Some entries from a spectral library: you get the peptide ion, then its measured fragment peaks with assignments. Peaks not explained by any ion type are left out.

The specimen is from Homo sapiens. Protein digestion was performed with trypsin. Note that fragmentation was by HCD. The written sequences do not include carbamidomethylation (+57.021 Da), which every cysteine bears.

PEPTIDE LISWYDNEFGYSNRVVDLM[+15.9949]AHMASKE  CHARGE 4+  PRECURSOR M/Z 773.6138
102.0552 3 imm E
110.0715 6 imm H
120.0809 9 imm F
136.0756 28 imm Y
148.0603 7 y1
159.0916 24 imm W
199.1803 100 a2
201.1228 5 int(IS)
227.1752 36 b2
230.0770 6 int(DN)
244.0927 5 int(NE)
246.1235 47 int(SW-CO)
251.1024 3 int(YS)
274.1182 53 int(SW)
276.1547 4 y2
279.0971 6 int(YD)
296.1967 5 b3-H2O
314.2072 12 b3
359.1196 6 int(DNE)
363.1873 4 y3
393.1401 5 int(YDN)
434.2236 6 y4
437.1822 4 int(SWY)
482.2758 4 b4-H2O
517.2446 5 y9++
522.1833 5 int(YDNE)
565.2637 7 y5
702.3224 6 y6
810.3653 4 y21+++
852.4153 7 y15++
864.7188 7 y22+++
930.4600 9 y17-CH4SO++
933.9454 5 y16++
962.4561 25 y17++
969.4822 3 y9-CH4SO
1003.9905 7 y18-CH4SO++
1033.4775 5 y9
1035.9913 20 y18++
1084.5063 3 y10-CH4SO
1100.5132 6 y19++
1148.5106 5 y10
1157.5323 7 y20++
1183.0486 6 y21-CH4SO++
1215.0513 13 y21++
1264.5858 7 y22-CH4SO++
1288.0718 3 y22-NH3++
1296.5868 15 y22++
Posterior probability: 0.99